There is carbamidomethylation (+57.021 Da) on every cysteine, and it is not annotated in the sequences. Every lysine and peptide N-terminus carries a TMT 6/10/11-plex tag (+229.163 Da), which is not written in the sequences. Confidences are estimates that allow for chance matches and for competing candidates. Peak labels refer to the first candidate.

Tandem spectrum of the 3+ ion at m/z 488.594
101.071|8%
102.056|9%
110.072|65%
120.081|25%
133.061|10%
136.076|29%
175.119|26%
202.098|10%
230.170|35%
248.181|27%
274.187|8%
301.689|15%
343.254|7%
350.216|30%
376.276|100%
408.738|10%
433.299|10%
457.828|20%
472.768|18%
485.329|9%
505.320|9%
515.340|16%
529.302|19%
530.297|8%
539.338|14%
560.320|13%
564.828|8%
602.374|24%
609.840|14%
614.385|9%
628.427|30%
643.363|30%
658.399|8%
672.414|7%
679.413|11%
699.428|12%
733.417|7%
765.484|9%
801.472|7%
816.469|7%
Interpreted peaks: 175.119 -> y1 +R | 274.187 -> y2 +V | 560.320 -> b3 +TTQ | 101.071 -> imm. Q | 120.081 -> imm. F | 230.170 -> intact tag
Sequence: TTQFPDGVDVR (0.50) or LSGGRSGGVCER (0.05)
More than one sequence is compatible with the scan.
Observed mass: 1462.760 Da

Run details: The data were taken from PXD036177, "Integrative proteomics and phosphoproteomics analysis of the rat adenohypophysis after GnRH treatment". Sample origin: Rattus norvegicus. Sample details: material: adenohypophysis; multiplexed conditions: negative control and GnRH (gonadorelin) treated. For digestion, trypsin was used. Instrument and fragmentation method: Q Exactive HF, HCD.